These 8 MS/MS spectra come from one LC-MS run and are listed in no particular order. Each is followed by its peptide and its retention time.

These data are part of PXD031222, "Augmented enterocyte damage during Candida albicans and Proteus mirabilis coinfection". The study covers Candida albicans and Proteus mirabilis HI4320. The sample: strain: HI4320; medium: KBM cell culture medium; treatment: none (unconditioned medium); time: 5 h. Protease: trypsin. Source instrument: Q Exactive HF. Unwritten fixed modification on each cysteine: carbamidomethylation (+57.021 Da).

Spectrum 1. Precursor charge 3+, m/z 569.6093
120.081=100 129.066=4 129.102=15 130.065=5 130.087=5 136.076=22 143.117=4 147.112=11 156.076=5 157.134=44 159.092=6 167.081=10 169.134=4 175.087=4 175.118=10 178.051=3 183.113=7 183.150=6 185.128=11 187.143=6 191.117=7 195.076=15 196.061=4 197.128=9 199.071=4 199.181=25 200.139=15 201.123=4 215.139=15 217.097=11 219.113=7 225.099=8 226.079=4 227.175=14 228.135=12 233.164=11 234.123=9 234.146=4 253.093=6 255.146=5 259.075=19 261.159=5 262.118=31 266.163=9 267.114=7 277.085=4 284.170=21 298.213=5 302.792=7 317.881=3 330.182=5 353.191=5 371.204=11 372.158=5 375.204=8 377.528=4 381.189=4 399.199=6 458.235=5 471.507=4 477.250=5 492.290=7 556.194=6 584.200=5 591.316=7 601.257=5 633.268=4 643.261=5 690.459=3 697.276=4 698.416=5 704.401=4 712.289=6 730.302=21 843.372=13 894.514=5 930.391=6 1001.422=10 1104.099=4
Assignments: y1 +K = 147.112, y2 +S = 234.146, y3 +H = 371.204, y5 +DD = 601.257, y8 +SNQ = 930.391, y9 +A = 1001.422, b2 +AI = 185.128, y1-H2O = 129.102, y1-NH3 = 130.087, y3-H2O = 353.191, y6-NH3 = 712.289, a2 = 157.134, int. IFN = 375.204, immonium F = 120.081
Proposed peptide: AIFNLFASNQDDHSK
Reliability: secure
Elution time: 86.7 minutes

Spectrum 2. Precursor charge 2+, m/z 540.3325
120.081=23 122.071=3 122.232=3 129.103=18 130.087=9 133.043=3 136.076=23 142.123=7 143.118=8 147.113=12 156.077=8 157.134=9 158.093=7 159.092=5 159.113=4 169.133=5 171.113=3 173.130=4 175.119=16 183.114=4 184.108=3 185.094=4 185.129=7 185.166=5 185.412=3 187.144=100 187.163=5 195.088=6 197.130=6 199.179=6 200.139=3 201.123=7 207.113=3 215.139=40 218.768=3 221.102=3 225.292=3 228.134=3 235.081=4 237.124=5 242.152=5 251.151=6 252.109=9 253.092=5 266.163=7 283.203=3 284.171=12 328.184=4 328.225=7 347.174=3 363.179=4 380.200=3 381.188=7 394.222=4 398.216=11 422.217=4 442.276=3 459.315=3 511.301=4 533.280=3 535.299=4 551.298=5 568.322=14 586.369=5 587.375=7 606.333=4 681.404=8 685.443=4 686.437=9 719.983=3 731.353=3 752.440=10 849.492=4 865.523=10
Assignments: y1 +K = 147.113, y2 +H = 284.171, y3 +N = 398.216, y4 +I = 511.301, y5 +G = 568.322, y6 +L = 681.404, y7 +A = 752.440, y8 +L = 865.523, b2 +TL = 215.139, b3 +L = 328.225, y1-H2O = 129.103, y1-NH3 = 130.087, y2-H2O = 266.163, y3-NH3 = 381.188, y5-NH3 = 551.298, b2-H2O = 197.130, a2 = 187.144, int. LG-CO = 143.118, int. LA-CO = 157.134, int. LG = 171.113, int. LA = 185.129, int. IN-CO = 200.139, int. IN = 228.134, int. ALG = 242.152, int. NH = 252.109, int. GINH = 422.217
Proposed peptide: TLLALGINHK
Reliability: secure
Elution time: 52.5 minutes

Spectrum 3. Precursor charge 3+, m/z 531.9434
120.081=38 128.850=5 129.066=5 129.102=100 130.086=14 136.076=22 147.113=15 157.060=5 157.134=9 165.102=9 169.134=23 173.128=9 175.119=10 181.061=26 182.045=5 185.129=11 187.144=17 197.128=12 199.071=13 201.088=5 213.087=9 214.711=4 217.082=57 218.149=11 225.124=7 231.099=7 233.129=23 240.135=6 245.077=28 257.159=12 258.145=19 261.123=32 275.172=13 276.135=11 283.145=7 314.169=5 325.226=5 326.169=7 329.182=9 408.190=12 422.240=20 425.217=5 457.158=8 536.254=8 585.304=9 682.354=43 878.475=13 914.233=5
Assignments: y1 +K = 147.113, y2 +Q = 275.172, y3 +F = 422.240, y4 +Y = 585.304, y5 +P = 682.354, y7 +PV = 878.475, b2 +DE = 245.077, y1-H2O = 129.102, y1-NH3 = 130.086, y2-H2O = 257.159, y2-NH3 = 258.145, b4-H2O = 457.158, a2 = 217.082, int. PV-CO = 169.134, int. PV = 197.128, int. ET-H2O = 213.087, int. ET = 231.099, int. PY-CO = 233.129, int. PY = 261.123, int. FQ = 276.135, int. KPV = 325.226, int. PYF = 408.190, int. PYFQ = 536.254, immonium F = 120.081, immonium Y = 136.076
Proposed peptide: DEETLKPVPYFQK
Reliability: secure
Elution time: 65.0 minutes

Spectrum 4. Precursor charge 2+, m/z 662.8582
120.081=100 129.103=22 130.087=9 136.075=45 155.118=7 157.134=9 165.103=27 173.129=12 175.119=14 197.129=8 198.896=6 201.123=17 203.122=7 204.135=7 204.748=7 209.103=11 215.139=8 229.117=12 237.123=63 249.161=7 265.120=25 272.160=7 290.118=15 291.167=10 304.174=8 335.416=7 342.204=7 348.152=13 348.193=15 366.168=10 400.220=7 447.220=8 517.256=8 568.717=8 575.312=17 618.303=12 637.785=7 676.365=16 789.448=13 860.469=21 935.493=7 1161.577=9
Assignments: y2 +GK = 204.135, y3 +S = 291.167, y4 +G = 348.193, y7 +GGI = 575.312, y8 +T = 676.365, y9 +L = 789.448, b2 +TY = 265.120, b3 +T = 366.168, y1-H2O = 129.103, y1-NH3 = 130.087, b3-H2O = 348.152, b4-H2O = 447.220, a2 = 237.123, int. TV-CO = 173.129, int. LT-H2O = 197.129, int. TV = 201.123, int. LT = 215.139, int. TVA = 272.160, immonium Y = 136.075
Proposed peptide: TYTVALTGGIGSGK
Reliability: secure
Elution time: 63.4 minutes

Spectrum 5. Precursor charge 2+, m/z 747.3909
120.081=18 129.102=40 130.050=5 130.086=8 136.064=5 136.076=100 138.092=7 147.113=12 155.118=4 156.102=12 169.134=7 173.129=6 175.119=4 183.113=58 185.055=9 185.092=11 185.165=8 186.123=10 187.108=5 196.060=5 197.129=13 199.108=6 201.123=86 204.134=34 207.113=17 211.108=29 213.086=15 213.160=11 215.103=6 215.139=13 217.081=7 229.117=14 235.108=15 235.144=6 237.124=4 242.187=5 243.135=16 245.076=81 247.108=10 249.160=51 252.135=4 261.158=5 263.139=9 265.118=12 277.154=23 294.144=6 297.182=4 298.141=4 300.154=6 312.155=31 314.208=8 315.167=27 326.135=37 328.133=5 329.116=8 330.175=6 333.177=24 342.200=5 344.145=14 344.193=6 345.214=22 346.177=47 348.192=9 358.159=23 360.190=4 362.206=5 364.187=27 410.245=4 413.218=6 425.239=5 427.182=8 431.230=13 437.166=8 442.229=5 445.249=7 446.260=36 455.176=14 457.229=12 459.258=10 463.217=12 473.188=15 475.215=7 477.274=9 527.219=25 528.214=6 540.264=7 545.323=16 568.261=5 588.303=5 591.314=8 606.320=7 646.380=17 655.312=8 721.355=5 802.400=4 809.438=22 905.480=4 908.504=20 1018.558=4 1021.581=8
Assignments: y1 +K = 147.113, y2 +G = 204.134, y3 +E = 333.177, y4 +L = 446.260, y5 +V = 545.323, y6 +T = 646.380, y7 +Y = 809.438, y8 +V = 908.504, y9 +I = 1021.581, b2 +EV = 229.117, b3 +D = 344.145, b4 +E = 473.188, y1-H2O = 129.102, y1-NH3 = 130.086, y2-H2O = 186.123, y2-NH3 = 187.108, y3-H2O = 315.167, b2-H2O = 211.108, b3-H2O = 326.135, b4-H2O = 455.176, b5-H2O = 568.261, a2 = 201.123, int. LEG = 300.154, int. TVL = 314.208, int. EIV = 342.200, int. VYT-H2O = 346.177, int. DEI = 358.159, int. VYT = 364.187, int. VDEI = 457.229, immonium Y = 136.076
Proposed peptide: EVDEIVYTVLEGK
Reliability: secure
Probably co-isolated: DPVYLALDFNPTK (2+), giving b2 = 213.086, b3 = 312.155, y3 = 345.214, y4 = 459.258, b4 = 475.215, b5 = 588.303, y5 = 606.320, y6 = 721.355, y9 = 1018.558
Elution time: 146.3 minutes

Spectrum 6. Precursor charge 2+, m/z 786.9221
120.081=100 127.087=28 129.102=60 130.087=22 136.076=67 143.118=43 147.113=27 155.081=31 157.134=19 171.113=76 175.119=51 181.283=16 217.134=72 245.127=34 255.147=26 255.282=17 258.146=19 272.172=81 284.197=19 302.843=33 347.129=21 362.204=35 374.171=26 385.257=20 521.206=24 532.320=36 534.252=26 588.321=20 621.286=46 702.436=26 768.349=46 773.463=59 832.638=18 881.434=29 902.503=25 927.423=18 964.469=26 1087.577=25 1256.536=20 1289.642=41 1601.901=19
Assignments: y1 +R = 175.119, y2 +P = 272.172, y3 +L = 385.257, y4 +F = 532.320, y6 +GL = 702.436, y7 +A = 773.463, y8 +E = 902.503, y10 +GQ = 1087.577, y12 +SD = 1289.642, b2 +VA = 171.113, b3 +L = 284.197, y2-NH3 = 255.147, a2 = 143.118, immonium F = 120.081
Proposed peptide: VALSDGQEAGLFLPR
Reliability: secure
Elution time: 117.8 minutes

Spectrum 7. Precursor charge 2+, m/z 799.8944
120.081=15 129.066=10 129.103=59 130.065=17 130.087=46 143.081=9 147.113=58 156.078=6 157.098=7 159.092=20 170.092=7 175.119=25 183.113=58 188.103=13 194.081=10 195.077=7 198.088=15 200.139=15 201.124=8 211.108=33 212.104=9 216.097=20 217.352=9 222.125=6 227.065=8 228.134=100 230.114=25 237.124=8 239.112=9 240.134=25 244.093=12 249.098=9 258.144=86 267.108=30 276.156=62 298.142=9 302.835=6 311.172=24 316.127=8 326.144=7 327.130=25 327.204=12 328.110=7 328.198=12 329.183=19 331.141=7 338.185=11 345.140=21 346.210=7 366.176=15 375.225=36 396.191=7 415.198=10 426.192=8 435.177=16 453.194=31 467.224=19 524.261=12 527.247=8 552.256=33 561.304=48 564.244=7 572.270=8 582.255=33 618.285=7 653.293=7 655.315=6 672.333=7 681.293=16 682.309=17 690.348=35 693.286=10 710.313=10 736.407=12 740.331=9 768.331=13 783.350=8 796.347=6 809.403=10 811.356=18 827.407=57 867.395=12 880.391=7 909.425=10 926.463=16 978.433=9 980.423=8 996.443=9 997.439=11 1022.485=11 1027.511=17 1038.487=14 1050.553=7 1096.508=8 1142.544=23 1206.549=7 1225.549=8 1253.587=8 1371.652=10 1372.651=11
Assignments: y1 +K = 147.113, y2 +E = 276.156, y3 +V = 375.225, y4 +W = 561.304, y5 +E = 690.348, y6 +H = 827.407, y9 +DTV = 1142.544, y11 +TQ = 1371.652, b2 +LN = 228.134, b3 +T = 329.183, b5 +QD = 572.270, b9 = 1038.487, y1-H2O = 129.103, y1-NH3 = 130.087, y2-H2O = 258.144, y5-H2O = 672.333, y6-H2O = 809.403, y10-NH3 = 1253.587, b2-NH3 = 211.108, b3-H2O = 311.172, b10-H2O = 1206.549, a2 = 200.139, int. TV-H2O = 183.113, int. NT-CO = 188.103, int. NT-H2O = 198.088, int. TV = 201.124, int. TQ-H2O = 212.104, int. NT = 216.097, int. TQ = 230.114, int. HE-CO = 239.112, int. QD = 244.093, int. HE-H2O = 249.098, int. HE = 267.108, int. EW = 316.127, int. TQD-H2O = 327.130, int. TVH = 338.185, int. TQD = 345.140, int. VHE = 366.176, int. EWV = 415.198, int. TVHE = 467.224, int. VHEW = 552.256, immonium W = 159.092, y11 isotope = 1372.651
Proposed peptide: LNTQDTVHEWVEK
Reliability: secure
Elution time: 50.3 minutes

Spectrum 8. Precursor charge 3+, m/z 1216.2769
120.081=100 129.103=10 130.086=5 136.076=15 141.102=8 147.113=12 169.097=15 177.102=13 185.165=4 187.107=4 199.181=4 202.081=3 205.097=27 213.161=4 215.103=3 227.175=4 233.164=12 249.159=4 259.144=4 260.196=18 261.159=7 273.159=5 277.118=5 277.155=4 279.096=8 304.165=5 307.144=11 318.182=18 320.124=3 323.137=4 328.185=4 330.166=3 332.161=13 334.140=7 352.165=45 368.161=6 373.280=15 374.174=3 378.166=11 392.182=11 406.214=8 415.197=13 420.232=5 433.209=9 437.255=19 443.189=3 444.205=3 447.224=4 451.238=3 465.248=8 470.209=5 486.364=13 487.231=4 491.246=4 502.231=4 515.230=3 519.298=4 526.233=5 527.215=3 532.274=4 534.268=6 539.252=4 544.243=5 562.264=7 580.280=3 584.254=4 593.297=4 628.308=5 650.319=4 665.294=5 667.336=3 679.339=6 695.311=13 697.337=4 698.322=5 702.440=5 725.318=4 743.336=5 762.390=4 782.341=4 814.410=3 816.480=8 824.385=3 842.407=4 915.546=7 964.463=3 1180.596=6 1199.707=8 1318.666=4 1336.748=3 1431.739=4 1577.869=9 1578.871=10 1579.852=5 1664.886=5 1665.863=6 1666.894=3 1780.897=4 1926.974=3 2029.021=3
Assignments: y1 +K = 147.113, y2 +L = 260.196, y3 +L = 373.280, y4 +L = 486.364, y6 +SE = 702.440, y7 +N = 816.480, y8 +V = 915.546, y11 +GNI = 1199.707, y12 +H = 1336.748, y15 +PGS = 1577.869, y16 +S = 1664.886, y18 +FD = 1926.974, b2 +FG = 205.097, b3 +F = 352.165, b4 +I = 465.248, b5 +Y = 628.308, b6 +D = 743.336, b7 +V = 842.407, y1-H2O = 129.103, y1-NH3 = 130.086, b6-H2O = 725.318, b7-H2O = 824.385, a2 = 177.102, a4 = 437.255, a7 = 814.410, int. PA-CO = 141.102, int. PA = 169.097, int. VL-CO = 185.165, int. DV-CO = 187.107, int. LL-CO = 199.181, int. NS = 202.081, int. VL = 213.161, int. DV = 215.103, int. LL = 227.175, int. FI-CO = 233.164, int. IY-CO = 249.159, int. FI = 261.159, int. FE = 277.118, int. IY = 277.155, int. YD = 279.096, int. GFI = 318.182, int. DVL = 328.185, int. SEL = 330.166, int. PAY = 332.161, int. GFE = 334.140, int. YDV = 378.166, int. IYD = 392.182, int. PAYT = 433.209, int. NSEL = 444.205, int. LGFE = 447.224, int. IYDV = 491.246, int. YTFD = 527.215, int. FIYD = 539.252, int. PAYTF = 580.280, immonium F = 120.081, immonium Y = 136.076, y15 isotope = 1578.871
Proposed peptide: FGFIYDVLGFEPAYTFDSPGSHGNIVNSELLLK
Reliability: secure
Elution time: 174.8 minutes